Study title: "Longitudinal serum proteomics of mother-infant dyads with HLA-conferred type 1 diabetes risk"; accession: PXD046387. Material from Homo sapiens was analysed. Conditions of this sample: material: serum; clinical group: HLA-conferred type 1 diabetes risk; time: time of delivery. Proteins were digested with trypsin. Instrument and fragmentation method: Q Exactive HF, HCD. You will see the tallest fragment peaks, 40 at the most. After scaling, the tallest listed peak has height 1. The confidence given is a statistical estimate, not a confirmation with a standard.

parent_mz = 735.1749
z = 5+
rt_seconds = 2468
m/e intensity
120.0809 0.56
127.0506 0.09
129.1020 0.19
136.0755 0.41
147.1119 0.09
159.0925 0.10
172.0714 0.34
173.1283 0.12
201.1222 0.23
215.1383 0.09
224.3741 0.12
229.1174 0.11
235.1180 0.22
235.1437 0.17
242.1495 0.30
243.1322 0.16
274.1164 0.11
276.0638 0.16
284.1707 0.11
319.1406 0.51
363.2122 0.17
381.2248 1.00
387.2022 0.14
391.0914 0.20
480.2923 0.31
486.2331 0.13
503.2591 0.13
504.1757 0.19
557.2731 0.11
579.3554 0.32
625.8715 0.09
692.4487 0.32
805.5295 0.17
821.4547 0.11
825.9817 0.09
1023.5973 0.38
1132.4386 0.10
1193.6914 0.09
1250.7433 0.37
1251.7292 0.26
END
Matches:
1) GNFLAANDQELDC[+57.0215]DILQLEYVGGISMLIVVPHK [fairly high]
Modifications: carbamidomethylation on C13
Molecular formula: C163H259N41O51S2
Share of listed intensity explained: 87%
Cleavages seen: 14 of 32
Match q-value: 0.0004
From protein: Heparin cofactor 2 (SERPIND1, P05546)
Position in protein: 330-362
Species: Homo sapiens
Observed mass: 3670.838 Da
Order not shown by the fragments: G1-N2, L4-A5, A6-L18, E19-V21, G23-I24, S25-M26
Marked peaks: 120.08 F immonium, 129.10 y1-H2O, 136.08 Y immonium, 147.11 y1, 172.07 b2, 173.13 IS-CO internal, 201.12 IS internal, 215.14 EL-CO internal, 229.12 LD internal, 235.12 PH internal, 242.15 LQ internal, 243.13 EL internal, 276.06 DC[+57.0215] internal, 284.17 y2, 319.14 b3, 363.21 y3-H2O, 381.22 y3, 391.09 DC[+57.0215]D internal, 480.29 y4, 486.23 b5-NH3, 503.26 b5, 504.18 LDC[+57.0215]D internal, 557.27 b6-NH3, 579.36 y5, 625.87 y12 2+, 692.45 y6, 805.53 y7, 821.45 y15 2+, 1023.60 y9, 1193.69 y11, 1250.74 y12